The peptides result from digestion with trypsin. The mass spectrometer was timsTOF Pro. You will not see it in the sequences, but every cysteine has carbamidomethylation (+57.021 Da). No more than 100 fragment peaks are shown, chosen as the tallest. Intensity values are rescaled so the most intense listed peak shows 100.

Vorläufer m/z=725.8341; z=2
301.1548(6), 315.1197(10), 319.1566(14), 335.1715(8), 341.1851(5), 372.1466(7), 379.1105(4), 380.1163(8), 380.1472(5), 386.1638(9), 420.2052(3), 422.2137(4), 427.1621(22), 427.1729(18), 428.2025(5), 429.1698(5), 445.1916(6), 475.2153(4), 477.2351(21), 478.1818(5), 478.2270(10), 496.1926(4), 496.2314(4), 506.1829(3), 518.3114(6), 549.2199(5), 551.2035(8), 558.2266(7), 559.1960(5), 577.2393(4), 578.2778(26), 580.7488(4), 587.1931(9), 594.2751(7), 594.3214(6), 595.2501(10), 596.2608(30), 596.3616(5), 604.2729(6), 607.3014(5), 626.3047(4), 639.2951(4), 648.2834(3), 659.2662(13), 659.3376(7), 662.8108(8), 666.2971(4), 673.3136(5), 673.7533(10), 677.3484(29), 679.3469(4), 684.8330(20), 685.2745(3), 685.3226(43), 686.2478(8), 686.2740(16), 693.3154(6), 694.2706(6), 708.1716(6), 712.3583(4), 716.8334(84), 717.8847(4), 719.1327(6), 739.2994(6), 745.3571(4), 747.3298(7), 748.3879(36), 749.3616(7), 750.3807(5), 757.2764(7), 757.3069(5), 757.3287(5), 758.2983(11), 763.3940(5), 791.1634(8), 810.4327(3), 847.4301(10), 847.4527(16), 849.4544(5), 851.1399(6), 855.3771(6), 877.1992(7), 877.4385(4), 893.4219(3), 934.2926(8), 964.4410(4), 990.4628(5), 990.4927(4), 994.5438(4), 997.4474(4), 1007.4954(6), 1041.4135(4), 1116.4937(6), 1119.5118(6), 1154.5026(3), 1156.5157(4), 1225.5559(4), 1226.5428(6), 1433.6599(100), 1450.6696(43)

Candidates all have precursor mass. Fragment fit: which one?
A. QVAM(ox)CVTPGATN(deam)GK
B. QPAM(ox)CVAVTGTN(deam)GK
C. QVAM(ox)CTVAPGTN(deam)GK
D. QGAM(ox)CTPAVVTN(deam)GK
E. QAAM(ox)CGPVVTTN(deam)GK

B fits best.

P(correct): 95%
Marked peaks:
319.1566 y(3)
379.1105 internal-AM(ox)C
420.2052 y(4)
427.1621 b(4)-NH3
477.2351 y(5)
478.1818 internal-AM(ox)CV
578.2778 y(6)
587.1931 b(5)-NH3
604.2729 y(12)-H2O(2+)
639.2951 b(6)-CH4SO
659.3376 y(7)-H2O
677.3484 y(7)
685.2745 b(6)-H2O
686.2740 b(6)-NH3
716.8334 precursor-H2O(2+)
748.3879 y(8)
757.3069 b(7)-NH3
847.4527 y(9)
855.3771 b(8)-H2O
990.4628 y(10)-NH3
1007.4954 y(10)
1154.5026 y(11)
1225.5559 y(12)
1450.6696 precursor